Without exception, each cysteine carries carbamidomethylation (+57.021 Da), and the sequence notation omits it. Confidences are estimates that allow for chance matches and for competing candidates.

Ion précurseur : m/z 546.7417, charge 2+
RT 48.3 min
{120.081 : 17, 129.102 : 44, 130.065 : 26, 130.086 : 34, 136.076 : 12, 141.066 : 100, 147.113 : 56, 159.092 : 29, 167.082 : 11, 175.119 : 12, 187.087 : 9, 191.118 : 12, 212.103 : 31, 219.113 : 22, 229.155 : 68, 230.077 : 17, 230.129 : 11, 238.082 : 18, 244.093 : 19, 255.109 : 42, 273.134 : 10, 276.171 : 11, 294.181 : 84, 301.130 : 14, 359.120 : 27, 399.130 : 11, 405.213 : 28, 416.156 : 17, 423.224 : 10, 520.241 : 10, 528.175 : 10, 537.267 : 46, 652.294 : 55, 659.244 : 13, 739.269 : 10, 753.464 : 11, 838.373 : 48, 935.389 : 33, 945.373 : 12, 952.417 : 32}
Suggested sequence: (carb)-PNWDNEFK
Probability correct: 99%
Mods: carbamylation on the N-terminus; Elemental formula: C49H65N13O16; Theoretical neutral mass: 1091.4672 Da; Precursor error: +1.5 ppm; From protein: NADPH oxidase 2 (CYBB, P04839); Neutral mass: 1091.469 Da
Ion assignments: 141.066 -> b1, 294.181 -> y2, 147.113 -> y1, 652.294 -> y5, 838.373 -> y6, 537.267 -> y4, 129.102 -> y1-H2O, 255.109 -> b2, 130.086 -> y1-NH3, 935.389 -> y7-NH3, 952.417 -> y7, 159.092 -> imm W, 405.213 -> y3-H2O, 359.120 -> int. DNE, 244.093 -> int. NE, 238.082 -> b2-NH3, 230.077 -> int. DN, 416.156 -> int. NWD, 120.081 -> imm F, 301.130 -> int. NW, 276.171 -> y2-H2O, 273.134 -> int. NW-CO, 520.241 -> y4-NH3, 423.224 -> y3

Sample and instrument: Sample from Homo sapiens. Recorded for this sample: clinical group: histologically normal; time: adult; material: monocytes; extract: basic reversed-phase peptide fractionation; method: basic reversed-phase fractionation, LTQ Orbitrap Elite; fraction: 24. The proteins had been digested by trypsin. The experiment used HCD for fragmentation.